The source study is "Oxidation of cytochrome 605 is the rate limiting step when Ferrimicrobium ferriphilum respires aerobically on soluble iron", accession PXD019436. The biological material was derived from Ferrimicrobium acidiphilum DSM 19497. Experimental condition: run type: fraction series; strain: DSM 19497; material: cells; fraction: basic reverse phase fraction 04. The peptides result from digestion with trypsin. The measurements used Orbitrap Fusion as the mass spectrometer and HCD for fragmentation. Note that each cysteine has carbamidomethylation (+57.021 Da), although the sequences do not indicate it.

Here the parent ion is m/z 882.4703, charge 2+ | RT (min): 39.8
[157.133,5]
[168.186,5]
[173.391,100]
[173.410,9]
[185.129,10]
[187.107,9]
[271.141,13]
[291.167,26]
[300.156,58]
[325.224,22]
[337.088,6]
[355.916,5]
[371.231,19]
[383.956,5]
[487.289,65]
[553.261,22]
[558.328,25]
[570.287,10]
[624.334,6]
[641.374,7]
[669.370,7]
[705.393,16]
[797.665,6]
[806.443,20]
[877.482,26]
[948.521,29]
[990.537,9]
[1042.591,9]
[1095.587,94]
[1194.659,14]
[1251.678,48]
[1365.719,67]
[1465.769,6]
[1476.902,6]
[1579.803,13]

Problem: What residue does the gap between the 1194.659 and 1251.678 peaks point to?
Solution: The spacing of 57.019 matches glycine (G), whose residue mass is 57.021.

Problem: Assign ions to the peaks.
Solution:
157.133  a_2
185.129  b_2
271.141  internal VNG
291.167  y_3
300.156  b_3
325.224  internal PVK
487.289  y_5
553.261  b_6-NH3
558.328  y_6
570.287  b_6
705.393  y_7
806.443  y_8
877.482  y_9
948.521  y_10
1095.587  y_11
1194.659  y_12
1251.678  y_13
1365.719  y_14
1579.803  y_16

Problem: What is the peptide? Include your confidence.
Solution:
1) IADVNGVFAATFAPVKGS: almost certain

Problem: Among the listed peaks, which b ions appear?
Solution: b2, b3 and b6.

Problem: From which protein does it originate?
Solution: Transposase DDE domain-containing protein (FEAC_29680, A0A0D8FSU1), residues 381 to 398; number of other genes with the same peptide: 1.

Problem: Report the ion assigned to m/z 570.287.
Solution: m/z 570.287 represents b_6, namely the first 6 residues (IADVNG), charge 1+.

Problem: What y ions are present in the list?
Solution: y3, y5, y6, y7, y8, y9, y10, y11, y12, y13, y14 and y16.